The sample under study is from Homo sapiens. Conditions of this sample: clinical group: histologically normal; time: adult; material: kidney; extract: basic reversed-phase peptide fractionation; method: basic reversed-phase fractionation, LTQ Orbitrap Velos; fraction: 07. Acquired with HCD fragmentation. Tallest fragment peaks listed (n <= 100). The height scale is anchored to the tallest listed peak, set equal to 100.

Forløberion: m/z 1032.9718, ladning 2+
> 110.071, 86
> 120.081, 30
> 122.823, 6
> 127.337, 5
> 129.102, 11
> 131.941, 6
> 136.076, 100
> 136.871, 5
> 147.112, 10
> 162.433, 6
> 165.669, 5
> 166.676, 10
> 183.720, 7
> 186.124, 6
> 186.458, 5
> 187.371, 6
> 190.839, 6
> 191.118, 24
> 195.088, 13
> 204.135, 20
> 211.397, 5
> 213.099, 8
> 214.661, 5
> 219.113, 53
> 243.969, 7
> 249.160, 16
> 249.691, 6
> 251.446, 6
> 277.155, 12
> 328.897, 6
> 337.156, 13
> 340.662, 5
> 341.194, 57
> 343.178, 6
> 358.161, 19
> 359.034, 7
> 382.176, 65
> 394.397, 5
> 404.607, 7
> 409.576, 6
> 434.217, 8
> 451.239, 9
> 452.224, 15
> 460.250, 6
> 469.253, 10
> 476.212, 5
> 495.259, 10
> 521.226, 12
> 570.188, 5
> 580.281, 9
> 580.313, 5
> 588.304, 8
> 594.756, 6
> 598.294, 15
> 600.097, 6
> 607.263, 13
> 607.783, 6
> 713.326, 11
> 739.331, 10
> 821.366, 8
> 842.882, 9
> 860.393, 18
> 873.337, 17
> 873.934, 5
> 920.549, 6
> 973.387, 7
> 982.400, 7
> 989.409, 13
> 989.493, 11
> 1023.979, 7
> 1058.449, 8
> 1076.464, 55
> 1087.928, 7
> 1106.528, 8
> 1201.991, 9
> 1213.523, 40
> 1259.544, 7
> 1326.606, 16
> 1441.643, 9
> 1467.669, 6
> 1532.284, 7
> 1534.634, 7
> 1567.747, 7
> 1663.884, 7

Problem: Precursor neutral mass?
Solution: It is 2063.929 Da, since (m/z − 1.00728) × 2 gives that value.

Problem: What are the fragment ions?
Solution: {"y1": 147.112, "y2": 204.135, "y3": 341.194, "y4": 469.253, "y5": 598.294, "y6": 713.326, "y7": 860.393, "y9": 1076.464, "y10": 1213.523, "y10^2+": 607.263, "y11": 1326.606, "y12": 1441.643, "b2": 219.113, "b3": 382.176, "b4": 495.259, "b6": 739.331, "y1-H2O": 129.102, "y2-H2O": 186.124, "y4-H2O": 451.239, "y4-NH3": 452.224, "y5-H2O": 580.281, "y9-H2O": 1058.449, "a2": 191.118, "int(HG)": 195.088, "int(YL-CO)": 249.160, "int(YL)": 277.155, "int(LED)": 358.161, "int(YLED)": 521.226, "imm H": 110.071, "imm F": 120.081, "imm Y": 136.076}

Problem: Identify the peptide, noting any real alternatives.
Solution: FAYLEDLHSEFDEQHGK, firm

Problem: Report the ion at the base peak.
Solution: The peak at m/z 136.076 belongs to imm Y, i.e. the immonium ion of tyrosine.